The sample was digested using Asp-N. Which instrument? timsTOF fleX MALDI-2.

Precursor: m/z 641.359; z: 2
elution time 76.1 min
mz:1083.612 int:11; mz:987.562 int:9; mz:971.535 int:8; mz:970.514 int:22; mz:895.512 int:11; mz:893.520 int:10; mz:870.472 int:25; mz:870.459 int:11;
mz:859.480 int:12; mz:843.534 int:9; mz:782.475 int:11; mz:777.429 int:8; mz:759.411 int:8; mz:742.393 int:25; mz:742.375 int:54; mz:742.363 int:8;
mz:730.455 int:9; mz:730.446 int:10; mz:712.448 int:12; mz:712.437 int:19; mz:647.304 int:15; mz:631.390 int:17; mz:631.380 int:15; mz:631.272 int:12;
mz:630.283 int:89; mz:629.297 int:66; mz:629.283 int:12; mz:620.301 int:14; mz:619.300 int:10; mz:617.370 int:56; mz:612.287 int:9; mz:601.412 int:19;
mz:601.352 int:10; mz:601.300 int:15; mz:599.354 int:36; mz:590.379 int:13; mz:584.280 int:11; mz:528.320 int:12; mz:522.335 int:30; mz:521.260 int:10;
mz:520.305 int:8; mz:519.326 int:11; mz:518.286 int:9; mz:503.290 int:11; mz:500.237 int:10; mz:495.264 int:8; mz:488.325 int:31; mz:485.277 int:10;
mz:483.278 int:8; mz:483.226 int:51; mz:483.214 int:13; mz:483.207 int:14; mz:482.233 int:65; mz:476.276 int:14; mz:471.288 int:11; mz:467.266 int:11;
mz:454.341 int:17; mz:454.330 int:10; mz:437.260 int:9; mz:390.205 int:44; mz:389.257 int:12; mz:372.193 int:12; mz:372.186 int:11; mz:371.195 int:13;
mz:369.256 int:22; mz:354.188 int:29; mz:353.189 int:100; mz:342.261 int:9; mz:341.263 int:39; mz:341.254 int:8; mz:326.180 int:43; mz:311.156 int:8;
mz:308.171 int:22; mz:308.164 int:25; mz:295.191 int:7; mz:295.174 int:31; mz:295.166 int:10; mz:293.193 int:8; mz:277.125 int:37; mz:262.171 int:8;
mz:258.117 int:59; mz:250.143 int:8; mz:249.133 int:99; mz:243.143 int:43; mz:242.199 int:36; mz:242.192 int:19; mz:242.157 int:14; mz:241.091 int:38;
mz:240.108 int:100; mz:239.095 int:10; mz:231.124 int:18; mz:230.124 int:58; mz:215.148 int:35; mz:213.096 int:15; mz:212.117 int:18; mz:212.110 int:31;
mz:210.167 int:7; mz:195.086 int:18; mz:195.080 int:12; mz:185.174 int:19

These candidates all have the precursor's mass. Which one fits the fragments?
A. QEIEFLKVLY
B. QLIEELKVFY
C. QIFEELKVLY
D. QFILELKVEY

A = QEIEFLKVLY. b and y ion matches: 7 for A, 0 for B, 4 for C and 0 for D.

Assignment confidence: confident
Annotated peaks:
295.166 → y2
341.254 → int LKV
353.189 → b3-H2O
371.195 → b3
372.193 → int IEF-H2O
389.257 → int FLK
390.205 → int IEF
454.341 → int LKVL
482.233 → b4-H2O
483.207 → b4-NH3
485.277 → b8-H2O 2+
488.325 → int FLKV
500.237 → b4
503.290 → int IEFL
522.335 → y4
629.297 → b5-H2O
630.283 → b5-NH3
647.304 → b5
742.375 → b6-H2O
782.475 → y6
870.472 → b7-H2O
893.520 → y7-H2O
970.514 → b8-NH3
987.562 → b8
1083.612 → b9-NH3